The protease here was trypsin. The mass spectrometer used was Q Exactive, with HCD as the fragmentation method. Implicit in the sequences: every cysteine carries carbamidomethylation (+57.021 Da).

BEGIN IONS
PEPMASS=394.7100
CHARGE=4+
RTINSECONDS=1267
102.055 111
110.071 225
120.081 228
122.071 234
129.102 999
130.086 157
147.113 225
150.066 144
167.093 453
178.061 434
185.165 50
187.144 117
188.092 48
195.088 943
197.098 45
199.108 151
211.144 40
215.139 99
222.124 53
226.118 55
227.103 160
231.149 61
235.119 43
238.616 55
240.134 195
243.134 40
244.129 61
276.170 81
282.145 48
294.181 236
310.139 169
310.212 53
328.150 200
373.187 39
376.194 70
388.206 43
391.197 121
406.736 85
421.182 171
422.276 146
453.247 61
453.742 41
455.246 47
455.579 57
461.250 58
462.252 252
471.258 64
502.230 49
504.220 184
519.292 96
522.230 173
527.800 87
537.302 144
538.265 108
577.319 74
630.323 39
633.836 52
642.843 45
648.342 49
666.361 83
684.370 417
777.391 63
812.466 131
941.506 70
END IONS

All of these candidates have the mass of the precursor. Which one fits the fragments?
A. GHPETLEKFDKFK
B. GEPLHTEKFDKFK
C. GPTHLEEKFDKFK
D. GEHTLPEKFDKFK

Option A: GHPETLEKFDKFK. Counting the matched b and y ions gives 15 for A, 9 for B, 10 for C and 10 for D.

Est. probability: 0.99
Peak labels:
102.055 → immonium E
110.071 → immonium H
120.081 → immonium F
129.102 → y1-H2O
130.086 → y1-NH3
147.113 → y1
167.093 → a2
187.144 → internal TL-CO
195.088 → b2
199.108 → internal PE-CO
215.139 → internal TL
227.103 → internal PE
235.119 → internal HP
243.134 → internal LE
244.129 → internal DK
276.170 → y2-H2O
294.181 → y2
310.139 → internal PET-H2O
328.150 → internal PET
391.197 → internal KFD
406.736 → y6 2+
421.182 → b4
422.276 → y3
461.250 → y11 3+
462.252 → y7-H2O 2+
471.258 → y7 2+
504.220 → b5-H2O
519.292 → y4-H2O
522.230 → b5
527.800 → y8 2+
537.302 → y4
538.265 → internal FDKF
633.836 → y10-H2O 2+
642.843 → y10 2+
666.361 → y5-H2O
684.370 → y5
812.466 → y6
941.506 → y7